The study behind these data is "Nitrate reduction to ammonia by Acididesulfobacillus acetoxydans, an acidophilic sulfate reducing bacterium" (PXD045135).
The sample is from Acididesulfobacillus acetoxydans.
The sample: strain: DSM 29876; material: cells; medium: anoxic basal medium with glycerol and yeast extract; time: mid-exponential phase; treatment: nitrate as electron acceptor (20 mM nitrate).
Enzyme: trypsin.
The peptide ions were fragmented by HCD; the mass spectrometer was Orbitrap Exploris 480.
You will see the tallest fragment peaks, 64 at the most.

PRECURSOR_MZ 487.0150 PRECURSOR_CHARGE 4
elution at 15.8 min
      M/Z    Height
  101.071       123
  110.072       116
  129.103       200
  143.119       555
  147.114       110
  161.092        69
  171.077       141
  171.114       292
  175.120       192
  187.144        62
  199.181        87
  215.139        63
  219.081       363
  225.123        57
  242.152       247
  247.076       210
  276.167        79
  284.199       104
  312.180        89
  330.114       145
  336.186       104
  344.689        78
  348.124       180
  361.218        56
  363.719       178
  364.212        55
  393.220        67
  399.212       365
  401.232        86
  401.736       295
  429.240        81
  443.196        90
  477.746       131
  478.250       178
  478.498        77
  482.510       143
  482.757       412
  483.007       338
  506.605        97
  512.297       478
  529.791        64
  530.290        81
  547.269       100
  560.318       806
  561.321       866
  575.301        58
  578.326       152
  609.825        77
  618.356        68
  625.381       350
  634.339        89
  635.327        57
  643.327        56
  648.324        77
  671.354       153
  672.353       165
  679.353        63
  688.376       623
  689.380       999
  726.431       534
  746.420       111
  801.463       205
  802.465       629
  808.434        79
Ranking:
1. QGLEHLAEKYKTGESVR: very likely, 90%
Calculated mass: 1944.0065 Da
Mass error: +12.5 ppm
Protein match: Acetylornithine aminotransferase (argD, A0A8S0W224)
Location: 321-337
Protein's organism: Acididesulfobacillus acetoxydans
Observed mass: 1944.031 Da
Peaks accounted for: 101.07 a1; 110.07 immonium H; 175.12 y1; 336.19 b9³⁺; 361.22 y3; 482.51 p-H2O⁴⁺; 482.76 p-NH3⁴⁺; 483.01 p-NH3⁴⁺ iso1; 506.61 y13³⁺; 547.27 b5-H2O; 634.34 y11²⁺; 648.32 y6
Likely interfering peptide: GIIQGNLTR, 2+, precursor 486.29. Ions: 171.11 b2; 276.17 y2; 284.20 b3; 560.32 y5; 688.38 y6; 801.46 y7